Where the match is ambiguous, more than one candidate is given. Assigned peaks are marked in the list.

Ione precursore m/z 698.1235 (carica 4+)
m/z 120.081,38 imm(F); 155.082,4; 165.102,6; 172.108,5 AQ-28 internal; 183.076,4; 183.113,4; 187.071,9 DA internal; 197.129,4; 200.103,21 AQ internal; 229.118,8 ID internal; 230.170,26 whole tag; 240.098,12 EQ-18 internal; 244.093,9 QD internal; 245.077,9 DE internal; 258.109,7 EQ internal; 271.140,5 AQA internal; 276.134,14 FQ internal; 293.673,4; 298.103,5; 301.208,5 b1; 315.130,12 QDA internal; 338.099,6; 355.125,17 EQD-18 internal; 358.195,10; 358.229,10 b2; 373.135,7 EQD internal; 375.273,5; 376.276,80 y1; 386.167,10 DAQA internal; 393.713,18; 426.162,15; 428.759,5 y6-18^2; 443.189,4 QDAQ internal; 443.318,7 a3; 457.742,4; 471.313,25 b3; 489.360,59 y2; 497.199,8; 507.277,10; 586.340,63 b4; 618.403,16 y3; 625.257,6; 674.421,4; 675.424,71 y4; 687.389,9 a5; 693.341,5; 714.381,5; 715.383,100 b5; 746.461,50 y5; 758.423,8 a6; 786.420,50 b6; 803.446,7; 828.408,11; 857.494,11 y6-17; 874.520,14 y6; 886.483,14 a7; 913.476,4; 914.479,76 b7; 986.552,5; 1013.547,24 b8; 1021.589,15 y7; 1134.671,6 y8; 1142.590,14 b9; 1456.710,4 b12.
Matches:
* [TMT6plex]-AGIDEAQVEQDAQALFQAGELK[TMT6plex], 0.99
Modifications: a TMT 6/10/11-plex tag on the N-terminus and a TMT 6/10/11-plex tag on K22; Formula: C116[13C]8H199N29[15N]2O41; Calculated mass: 2788.4649 Da; Error: +0.0 ppm; Explained intensity: 86%; Cleavages seen: 18 of 21; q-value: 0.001; From protein: Annexin A5 (ANXA5, P08758); Location: 165-186

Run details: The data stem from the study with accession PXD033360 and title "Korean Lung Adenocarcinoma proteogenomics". Organism: Homo sapiens. Recorded for this sample: material: lung tissue; clinical group: never-smoker lung adenocarcinoma without EGFR or ALK alteration; extract: tryptic peptides, high-pH reversed-phase fraction, global proteome; fraction: 24. Proteolytic enzyme: trypsin. The mass spectrometer used was Q Exactive, with HCD as the fragmentation method.